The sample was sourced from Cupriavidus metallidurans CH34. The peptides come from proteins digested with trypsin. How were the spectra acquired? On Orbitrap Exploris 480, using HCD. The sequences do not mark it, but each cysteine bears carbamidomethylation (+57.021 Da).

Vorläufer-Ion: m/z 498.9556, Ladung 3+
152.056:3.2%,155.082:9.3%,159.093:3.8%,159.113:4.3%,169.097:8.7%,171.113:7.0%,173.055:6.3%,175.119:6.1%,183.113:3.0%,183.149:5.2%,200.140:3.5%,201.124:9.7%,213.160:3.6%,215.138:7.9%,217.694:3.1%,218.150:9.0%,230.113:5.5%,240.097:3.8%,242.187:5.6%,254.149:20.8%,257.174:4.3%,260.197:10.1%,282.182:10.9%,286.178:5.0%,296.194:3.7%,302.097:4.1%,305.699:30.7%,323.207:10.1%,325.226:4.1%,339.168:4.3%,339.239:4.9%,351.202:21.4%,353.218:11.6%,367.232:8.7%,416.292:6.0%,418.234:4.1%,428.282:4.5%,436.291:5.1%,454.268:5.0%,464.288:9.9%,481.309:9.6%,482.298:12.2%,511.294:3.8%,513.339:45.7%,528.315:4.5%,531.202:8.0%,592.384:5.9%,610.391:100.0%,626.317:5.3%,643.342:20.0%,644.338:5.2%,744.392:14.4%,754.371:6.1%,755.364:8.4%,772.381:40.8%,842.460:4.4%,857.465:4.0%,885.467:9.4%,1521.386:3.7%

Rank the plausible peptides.
KLTQGDELPPGVIK, firm

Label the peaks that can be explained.
155.082 = internal-PG, 173.055 = internal-GD, 213.160 = internal-VI, 215.138 = internal-LT, 230.113 = internal-TQ, 242.187 = b2, 254.149 = internal-PGV, 257.174 = y5++, 260.197 = y2, 302.097 = internal-GDE, 305.699 = y6++, 325.226 = b3-H2O, 351.202 = internal-PPGV, 367.232 = internal-PGVI, 416.292 = y4, 454.268 = b4-NH3, 464.288 = internal-PPGVI, 511.294 = b5-NH3, 513.339 = y5, 528.315 = b5, 610.391 = y6, 626.317 = b6-NH3, 643.342 = b6, 744.392 = a7, 754.371 = b7-H2O, 755.364 = b7-NH3, 772.381 = b7, 885.467 = b8